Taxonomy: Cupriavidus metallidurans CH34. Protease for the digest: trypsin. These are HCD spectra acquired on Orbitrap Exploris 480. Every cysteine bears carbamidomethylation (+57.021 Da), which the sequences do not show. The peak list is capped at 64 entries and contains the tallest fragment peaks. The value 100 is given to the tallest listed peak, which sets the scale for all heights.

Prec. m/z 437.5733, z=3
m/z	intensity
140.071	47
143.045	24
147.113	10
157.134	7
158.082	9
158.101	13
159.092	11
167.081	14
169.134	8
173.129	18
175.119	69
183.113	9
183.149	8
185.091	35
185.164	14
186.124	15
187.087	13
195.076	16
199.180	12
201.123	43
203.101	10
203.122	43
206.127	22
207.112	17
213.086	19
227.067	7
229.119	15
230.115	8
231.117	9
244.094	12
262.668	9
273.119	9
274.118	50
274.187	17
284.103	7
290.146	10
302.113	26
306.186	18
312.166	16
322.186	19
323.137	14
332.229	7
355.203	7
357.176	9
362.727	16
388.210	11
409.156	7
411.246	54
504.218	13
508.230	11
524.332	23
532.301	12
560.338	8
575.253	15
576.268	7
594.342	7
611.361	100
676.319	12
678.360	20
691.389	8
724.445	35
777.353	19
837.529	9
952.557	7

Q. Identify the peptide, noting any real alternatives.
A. ETQDLLSIHVR - 0.99

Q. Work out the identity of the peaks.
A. 175.119 [y1] | 203.101 [a2] | 206.127 [y3(2+)] | 213.086 [b2-18] | 262.668 [y4(2+)] | 274.187 [y2] | 306.186 [y5(2+)] | 357.176 [internal QDL] | 362.727 [y6(2+)] | 411.246 [y3] | 524.332 [y4] | 532.301 [y9-17(2+)] | 611.361 [y5] | 724.445 [y6] | 837.529 [y7] | 952.557 [y8]

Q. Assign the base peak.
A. The peak at m/z 611.361 is the ion y5, which here means the last 5 residues (SIHVR), charge 1+.

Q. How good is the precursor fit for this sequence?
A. Calculated m/z: 437.5736; error: -0.7 ppm.

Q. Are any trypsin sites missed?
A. It has none.